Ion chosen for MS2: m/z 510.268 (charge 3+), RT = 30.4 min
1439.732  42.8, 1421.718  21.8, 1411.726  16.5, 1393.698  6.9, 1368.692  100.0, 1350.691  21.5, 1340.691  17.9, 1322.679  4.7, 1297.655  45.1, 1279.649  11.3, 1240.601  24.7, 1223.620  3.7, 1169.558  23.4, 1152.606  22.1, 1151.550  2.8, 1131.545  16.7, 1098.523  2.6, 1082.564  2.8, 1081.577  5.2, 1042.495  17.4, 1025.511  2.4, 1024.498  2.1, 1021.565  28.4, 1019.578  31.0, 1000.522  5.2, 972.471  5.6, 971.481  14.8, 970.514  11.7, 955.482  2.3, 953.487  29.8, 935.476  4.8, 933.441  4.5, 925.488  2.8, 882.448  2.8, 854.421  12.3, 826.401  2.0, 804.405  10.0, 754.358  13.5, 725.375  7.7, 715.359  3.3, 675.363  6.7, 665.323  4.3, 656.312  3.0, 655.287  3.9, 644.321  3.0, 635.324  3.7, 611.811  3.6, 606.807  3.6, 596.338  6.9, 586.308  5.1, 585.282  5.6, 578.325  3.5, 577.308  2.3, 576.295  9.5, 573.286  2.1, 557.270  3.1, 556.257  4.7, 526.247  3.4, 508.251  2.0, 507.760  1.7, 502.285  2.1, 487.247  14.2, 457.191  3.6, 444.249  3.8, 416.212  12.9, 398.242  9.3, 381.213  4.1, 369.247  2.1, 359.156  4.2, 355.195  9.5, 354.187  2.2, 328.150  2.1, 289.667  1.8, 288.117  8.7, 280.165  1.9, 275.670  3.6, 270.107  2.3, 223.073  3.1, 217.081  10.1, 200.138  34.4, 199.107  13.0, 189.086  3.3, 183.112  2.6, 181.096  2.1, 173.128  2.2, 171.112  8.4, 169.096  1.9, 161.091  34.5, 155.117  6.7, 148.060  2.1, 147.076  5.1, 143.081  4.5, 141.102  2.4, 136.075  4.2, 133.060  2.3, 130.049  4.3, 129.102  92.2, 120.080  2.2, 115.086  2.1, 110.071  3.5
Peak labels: y2-18 = 143.081, y2 = 161.091, internal PT-28 = 171.112, internal PT-18 = 181.096, b2-17 = 183.112, internal SE-28 = 189.086, internal PT = 199.107, b2 = 200.138, internal SE = 217.081, internal SEA-18 = 270.107, b3-17 = 280.165, internal SEA = 288.117, b6-18^2 = 289.667, internal PTE = 328.150, b7-18^2 = 354.187, internal SEAA = 359.156, b4-17 = 381.213, b4 = 398.242, internal KSEA = 416.212, internal PTEE = 457.191, internal PTPTE = 526.247, internal PTEEV = 556.257, y11-18^2 = 557.270, y6 = 576.295, b6-18 = 578.325, b6 = 596.338, internal PTPTEE = 655.287, y13^2 = 665.323, y7 = 675.363, b7 = 725.375, y8 = 804.405, b8 = 854.421, a9 = 925.488, y9 = 933.441, b9-18 = 935.476, b9 = 953.487, b10 = 1081.577, y11 = 1131.545, b12-18 = 1279.649, b12 = 1297.655, a13 = 1340.691, b13-18 = 1350.691, b13 = 1368.692, a14 = 1411.726, b14-18 = 1421.718, b14 = 1439.732
Possible identities: {"AKPTPTEEVKSEAAA": "98%"}
Modified residues: none | Elemental formula: C65H109N17O25 | Theoretical neutral mass: 1527.7781 Da | Backbone bonds with an ion: 10 of 14 | Organism: Caenorhabditis elegans | Neutral mass: 1527.782 Da

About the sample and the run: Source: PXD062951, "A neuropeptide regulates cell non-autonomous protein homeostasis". The sample comes from Caenorhabditis elegans. Experimental condition: material: whole worms (adult hermaphrodites); time: day 2 of adulthood; medium: liquid culture with E. coli OP50; extract: methanol/water/acetic acid peptide extract, delipidated, size-excluded, C18 desalted. The peptides were not produced by a protease digestion step. The experiment used Q Exactive as its mass spectrometer.